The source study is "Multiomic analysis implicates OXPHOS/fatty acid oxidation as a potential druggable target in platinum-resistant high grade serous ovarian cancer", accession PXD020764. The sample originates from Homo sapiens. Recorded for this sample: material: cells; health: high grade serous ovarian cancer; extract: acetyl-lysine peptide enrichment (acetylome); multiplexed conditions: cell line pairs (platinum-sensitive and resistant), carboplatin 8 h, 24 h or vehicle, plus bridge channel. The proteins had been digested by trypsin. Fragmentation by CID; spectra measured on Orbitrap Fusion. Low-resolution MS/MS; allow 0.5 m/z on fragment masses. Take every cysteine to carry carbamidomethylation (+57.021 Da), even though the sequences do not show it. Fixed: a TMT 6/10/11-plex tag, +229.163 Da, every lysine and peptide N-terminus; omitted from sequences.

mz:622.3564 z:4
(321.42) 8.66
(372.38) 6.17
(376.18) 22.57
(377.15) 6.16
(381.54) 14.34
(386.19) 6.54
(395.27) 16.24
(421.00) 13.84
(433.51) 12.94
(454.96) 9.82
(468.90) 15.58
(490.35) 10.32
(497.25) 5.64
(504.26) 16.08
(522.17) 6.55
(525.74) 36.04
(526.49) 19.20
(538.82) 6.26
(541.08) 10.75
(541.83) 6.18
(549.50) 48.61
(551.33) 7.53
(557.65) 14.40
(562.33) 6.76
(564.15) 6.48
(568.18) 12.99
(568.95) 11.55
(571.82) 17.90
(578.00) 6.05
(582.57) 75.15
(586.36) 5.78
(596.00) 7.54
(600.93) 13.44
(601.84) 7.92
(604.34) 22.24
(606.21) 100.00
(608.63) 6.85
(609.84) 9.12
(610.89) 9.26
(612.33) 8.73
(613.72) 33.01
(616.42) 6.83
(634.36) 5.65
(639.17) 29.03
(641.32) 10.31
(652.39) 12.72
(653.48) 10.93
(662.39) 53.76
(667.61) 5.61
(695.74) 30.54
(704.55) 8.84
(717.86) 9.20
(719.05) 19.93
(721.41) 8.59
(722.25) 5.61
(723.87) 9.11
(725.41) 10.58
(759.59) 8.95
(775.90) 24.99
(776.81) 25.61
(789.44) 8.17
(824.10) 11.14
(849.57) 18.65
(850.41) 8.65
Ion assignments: y1 +K = 376.18 | y2 +Q = 504.26 | y3 +H = 641.32 | y3++ = 321.42 | y8++ = 549.50 | y9++ +I = 606.21 | y10++ +L = 662.39 | y11++ +L = 719.05 | y12++ +N = 775.90 | y13++ +F = 849.57 | b3 +HLA = 551.33 | b4 +T = 652.39 | b5 +H = 789.44 | b5++ = 395.27 | b6++ +F = 468.90 | b7++ +N = 525.74 | b8++ +L = 582.57 | b9++ +L = 639.17 | b10++ +I = 695.74 | b11++ +G = 723.87 | b12++ +A = 759.59 | b13++ +E = 824.10 | b4-H2O = 634.36 | y1 iso1 = 377.15
Best candidate: HLATHFNLLIGAEAQHQK (confidence 99%)
Modified residues: only the fixed ones
Calculated mass: 2485.3960 Da
Error: +0.2 ppm
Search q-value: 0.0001
Organism: Homo sapiens
Measured neutral mass: 2485.396 Da
Residues whose order the peaks leave open: H1-A3, A14-Q15